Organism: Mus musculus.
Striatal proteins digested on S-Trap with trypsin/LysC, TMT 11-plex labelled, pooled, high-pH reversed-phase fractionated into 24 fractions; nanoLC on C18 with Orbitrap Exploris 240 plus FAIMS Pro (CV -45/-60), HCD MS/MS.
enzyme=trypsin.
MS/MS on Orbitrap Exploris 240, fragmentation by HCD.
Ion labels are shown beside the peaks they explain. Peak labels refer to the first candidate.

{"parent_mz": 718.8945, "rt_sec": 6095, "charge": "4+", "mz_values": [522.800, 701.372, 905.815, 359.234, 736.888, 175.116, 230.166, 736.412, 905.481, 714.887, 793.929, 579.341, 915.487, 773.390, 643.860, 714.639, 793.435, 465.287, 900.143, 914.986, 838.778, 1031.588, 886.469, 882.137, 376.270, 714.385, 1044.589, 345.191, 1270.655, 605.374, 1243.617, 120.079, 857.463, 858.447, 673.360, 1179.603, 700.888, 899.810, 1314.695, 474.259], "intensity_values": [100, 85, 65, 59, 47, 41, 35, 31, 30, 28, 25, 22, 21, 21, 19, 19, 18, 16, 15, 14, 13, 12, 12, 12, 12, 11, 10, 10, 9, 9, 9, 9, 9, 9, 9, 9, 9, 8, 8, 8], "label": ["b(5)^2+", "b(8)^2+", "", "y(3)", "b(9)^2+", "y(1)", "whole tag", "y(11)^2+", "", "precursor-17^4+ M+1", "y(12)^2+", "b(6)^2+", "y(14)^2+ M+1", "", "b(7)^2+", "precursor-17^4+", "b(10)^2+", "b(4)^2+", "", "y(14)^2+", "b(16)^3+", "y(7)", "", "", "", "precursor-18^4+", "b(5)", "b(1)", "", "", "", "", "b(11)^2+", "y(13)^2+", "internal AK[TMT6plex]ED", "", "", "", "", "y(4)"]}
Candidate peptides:
- [TMT6plex]-N[Deamidated]K[TMT6plex]LNDLEDALQQAK[TMT6plex]EDLAR, 0.90
- [TMT6plex]-NK[TMT6plex]LN[Deamidated]DLEDALQQAK[TMT6plex]EDLAR, 0.10
Localization is not certain.
Elemental formula: C115[13C]12H213N30[15N]3O41
Calculated monoisotopic mass: 2871.5910 Da
Error: -14.7 ppm
Explained intensity: 74%
Backbone bonds with an ion: 13 of 18
Protein: Keratin, type II cytoskeletal 1 (KRT1, P04264)
Position in protein: 442-460
Precursor neutral mass: 2871.549 Da
Residues whose order the peaks leave open: K2-N4, A13-E15, L17-A18